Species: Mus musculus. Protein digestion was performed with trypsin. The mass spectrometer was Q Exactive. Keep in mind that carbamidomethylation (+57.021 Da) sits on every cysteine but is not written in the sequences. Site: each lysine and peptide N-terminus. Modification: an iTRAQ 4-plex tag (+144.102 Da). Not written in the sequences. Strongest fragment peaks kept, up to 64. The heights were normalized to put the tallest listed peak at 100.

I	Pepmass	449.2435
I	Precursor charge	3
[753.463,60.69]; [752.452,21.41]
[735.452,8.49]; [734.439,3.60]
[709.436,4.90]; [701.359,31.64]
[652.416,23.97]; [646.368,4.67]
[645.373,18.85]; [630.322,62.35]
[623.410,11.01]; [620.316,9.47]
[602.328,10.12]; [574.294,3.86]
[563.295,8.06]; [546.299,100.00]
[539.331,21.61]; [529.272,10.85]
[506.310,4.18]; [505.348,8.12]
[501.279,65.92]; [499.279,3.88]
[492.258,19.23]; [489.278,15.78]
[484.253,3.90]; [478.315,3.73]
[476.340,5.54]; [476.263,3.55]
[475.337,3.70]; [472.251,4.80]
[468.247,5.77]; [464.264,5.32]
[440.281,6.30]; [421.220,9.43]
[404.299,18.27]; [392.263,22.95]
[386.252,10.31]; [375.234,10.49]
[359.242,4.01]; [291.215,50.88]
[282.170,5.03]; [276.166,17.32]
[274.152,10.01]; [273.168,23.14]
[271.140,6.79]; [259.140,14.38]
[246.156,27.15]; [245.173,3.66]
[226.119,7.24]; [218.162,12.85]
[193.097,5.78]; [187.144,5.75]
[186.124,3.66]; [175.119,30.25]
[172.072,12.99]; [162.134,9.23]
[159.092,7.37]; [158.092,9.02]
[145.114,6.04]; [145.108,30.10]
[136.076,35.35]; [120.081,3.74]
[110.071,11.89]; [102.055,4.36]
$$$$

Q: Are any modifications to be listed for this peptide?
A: No modification to report.

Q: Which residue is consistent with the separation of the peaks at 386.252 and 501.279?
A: The spacing comes out at 115.027. That corresponds to aspartate (D), residue mass 115.027.

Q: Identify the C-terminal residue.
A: R = arginine.

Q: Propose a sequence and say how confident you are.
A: QLDEAVGNVTR (confidence 99%)

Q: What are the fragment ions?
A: [(102.055, "immonium E"), (145.108, "tag ion"), (158.092, "y(1)-NH3"), (172.072, "internal GN"), (175.119, "y(1)"), (245.173, "a(1)"), (259.140, "y(2)-NH3"), (271.140, "internal VGN"), (273.168, "b(1)"), (276.166, "y(2)"), (375.234, "y(3)"), (386.252, "b(2)"), (472.251, "y(4)-NH3"), (484.253, "b(3)-NH3"), (489.278, "y(4)"), (501.279, "b(3)"), (529.272, "y(5)-NH3"), (546.299, "y(5)"), (602.328, "a(4)"), (630.322, "b(4)"), (645.373, "y(6)"), (701.359, "b(5)")]

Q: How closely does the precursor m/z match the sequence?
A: -2.4 ppm, based on a calculated m/z of 449.2446.

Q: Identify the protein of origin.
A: A-kinase anchor protein 3 (Akap3, O88987), residues 843 to 853.